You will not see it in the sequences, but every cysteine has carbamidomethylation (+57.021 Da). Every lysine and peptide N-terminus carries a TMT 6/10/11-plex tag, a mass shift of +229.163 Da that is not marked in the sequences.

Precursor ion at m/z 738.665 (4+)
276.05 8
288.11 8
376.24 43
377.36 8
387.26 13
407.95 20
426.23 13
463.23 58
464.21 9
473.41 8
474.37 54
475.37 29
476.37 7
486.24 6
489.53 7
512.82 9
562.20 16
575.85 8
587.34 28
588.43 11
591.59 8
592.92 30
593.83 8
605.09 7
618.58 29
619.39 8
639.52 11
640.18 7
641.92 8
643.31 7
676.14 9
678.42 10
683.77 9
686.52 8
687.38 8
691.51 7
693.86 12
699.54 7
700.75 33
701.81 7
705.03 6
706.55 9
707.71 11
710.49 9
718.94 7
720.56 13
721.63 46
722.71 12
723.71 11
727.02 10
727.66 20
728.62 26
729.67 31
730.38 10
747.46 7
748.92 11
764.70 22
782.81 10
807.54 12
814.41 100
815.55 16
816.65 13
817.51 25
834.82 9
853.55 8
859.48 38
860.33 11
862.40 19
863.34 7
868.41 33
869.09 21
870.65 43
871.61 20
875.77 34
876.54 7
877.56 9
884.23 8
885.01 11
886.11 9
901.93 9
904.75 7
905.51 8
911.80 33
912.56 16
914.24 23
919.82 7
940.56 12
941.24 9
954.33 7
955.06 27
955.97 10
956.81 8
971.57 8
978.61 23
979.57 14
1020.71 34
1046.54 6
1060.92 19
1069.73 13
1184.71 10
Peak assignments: 376.24: y(1)+, 814.41: y(5)+, 407.95: y(5)++, 1184.71: y(8)+, 592.92: y(8)++, 728.62: y(11)++, 817.51: b(5)+, 748.92: b(11)++, 1069.73: b(17)++, 699.54: y(4)-H2O+, 875.77: b(14)-H2O++, 815.55: y(5)+ iso1
First choice: FIVVEGLYMNTGTICPLPELVK, almost certain, 99%
Modified residues: only the fixed ones; Molecular formula: C131[13C]8H225N27[15N]2O36S2; Matched intensity: 21%; Protein: Serine palmitoyltransferase 1 (SPTLC1, O15269); Position in protein: 241-262; Protein's organism: Homo sapiens; Residues whose order the peaks leave open: F1-E5, G6-T11, G12-I14, C15-L17, P18-V21

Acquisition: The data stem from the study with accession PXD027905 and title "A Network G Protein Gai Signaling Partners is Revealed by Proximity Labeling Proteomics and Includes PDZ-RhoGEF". The sample under study is from Homo sapiens. Digestion enzyme: trypsin. Instrument = Orbitrap Fusion; fragmentation = CID. Expect fragment mass errors of up to 0.5 m/z.